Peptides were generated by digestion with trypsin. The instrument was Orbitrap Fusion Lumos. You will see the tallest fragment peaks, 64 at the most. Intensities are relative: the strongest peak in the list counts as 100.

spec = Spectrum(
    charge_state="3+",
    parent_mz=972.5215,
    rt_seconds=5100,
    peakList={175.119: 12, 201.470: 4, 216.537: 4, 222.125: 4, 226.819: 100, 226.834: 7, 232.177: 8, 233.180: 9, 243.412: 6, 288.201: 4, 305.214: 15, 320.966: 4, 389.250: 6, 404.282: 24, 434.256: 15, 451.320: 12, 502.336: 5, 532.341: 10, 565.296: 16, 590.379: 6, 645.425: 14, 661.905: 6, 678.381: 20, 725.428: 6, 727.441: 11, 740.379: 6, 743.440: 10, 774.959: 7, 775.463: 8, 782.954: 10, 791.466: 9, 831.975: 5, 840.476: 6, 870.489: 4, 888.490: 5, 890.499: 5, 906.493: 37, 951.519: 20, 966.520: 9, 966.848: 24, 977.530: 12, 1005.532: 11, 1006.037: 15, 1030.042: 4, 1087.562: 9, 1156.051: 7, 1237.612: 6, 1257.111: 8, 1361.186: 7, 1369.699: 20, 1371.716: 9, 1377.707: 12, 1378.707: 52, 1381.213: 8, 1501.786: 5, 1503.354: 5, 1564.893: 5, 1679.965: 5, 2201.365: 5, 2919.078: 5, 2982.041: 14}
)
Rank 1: (tmtpro)-EMLLDAM(ox)ENPEK(tmtpro)YPQLTIR
How sure: near certain, 99%
PTMs: a TMTpro tag on the N-terminus, oxidation on M7 and a TMTpro tag on K12
Precursor error: -0.1 ppm
Explained intensity: 36%
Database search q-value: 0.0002
Labelled peaks:
m/z 906.49: b5
m/z 966.85: prec-NH3+++
m/z 678.38: b3
m/z 565.30: b2
m/z 434.26: b1
m/z 305.21: whole tag
m/z 1006.04: y14++ isotope
m/z 977.53: b6
m/z 175.12: y1
m/z 727.44: y6
m/z 1005.53: y14++
m/z 791.47: b4
m/z 966.52: prec-H2O+++
m/z 775.46: y10++ isotope
m/z 774.96: y10++
m/z 661.91: y8++
m/z 389.25: y3
m/z 831.98: y11++
m/z 502.34: y4
m/z 888.49: b5-H2O
m/z 890.50: y7
m/z 288.20: y2